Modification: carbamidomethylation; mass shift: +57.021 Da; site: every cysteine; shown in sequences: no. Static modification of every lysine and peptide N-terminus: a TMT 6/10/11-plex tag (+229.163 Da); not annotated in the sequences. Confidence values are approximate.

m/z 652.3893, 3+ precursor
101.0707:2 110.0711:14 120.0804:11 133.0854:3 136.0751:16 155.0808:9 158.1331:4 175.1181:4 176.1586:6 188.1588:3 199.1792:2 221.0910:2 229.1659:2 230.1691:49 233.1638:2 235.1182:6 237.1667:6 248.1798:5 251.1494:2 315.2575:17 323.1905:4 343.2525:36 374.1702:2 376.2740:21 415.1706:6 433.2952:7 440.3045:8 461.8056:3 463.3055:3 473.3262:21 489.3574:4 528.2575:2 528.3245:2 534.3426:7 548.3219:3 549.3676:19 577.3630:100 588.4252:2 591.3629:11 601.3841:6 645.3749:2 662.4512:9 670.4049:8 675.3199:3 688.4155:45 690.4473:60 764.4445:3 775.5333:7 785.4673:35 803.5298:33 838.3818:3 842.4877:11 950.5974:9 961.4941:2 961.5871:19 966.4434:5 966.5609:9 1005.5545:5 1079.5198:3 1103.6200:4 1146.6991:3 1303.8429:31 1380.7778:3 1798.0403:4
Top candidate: LPHLLFYGPPGTGK
Estimated confidence: 0.99
Chemical formula: C89[13C]8H149N19[15N]2O21
Calculated mass: 1954.1446 Da
Precursor error: +0.8 ppm
Backbone bonds with an ion: 13 of 13
Protein: Activator 1 subunit 5 (NEMVEDRAFT_v1g166542, A7S523)
Protein positions: 44-57
Neutral mass: 1954.146 Da
Fragment assignments:
376.2740	y1+
433.2952	y2+
534.3426	y3+
591.3629	y4+
688.4155	y5+
785.4673	y6+
842.4877	y7+
1005.5545	y8+
343.2525	b1+
440.3045	b2+
577.3630	b3+
690.4473	b4+
803.5298	b5+
950.5974	b6+
670.4049	y5-H2O+
315.2575	a1+
549.3676	a3+
662.4512	a4+
775.5333	a5+
155.0808	internal GP
221.0910	internal YG
235.1182	internal PH
251.1494	internal HL
110.0711	immonium H
120.0804	immonium F
136.0751	immonium Y
230.1691	intact tag

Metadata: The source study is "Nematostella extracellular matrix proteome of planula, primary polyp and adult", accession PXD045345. Taxon: Nematostella vectensis. enzyme=trypsin. Spectra were acquired on Q Exactive.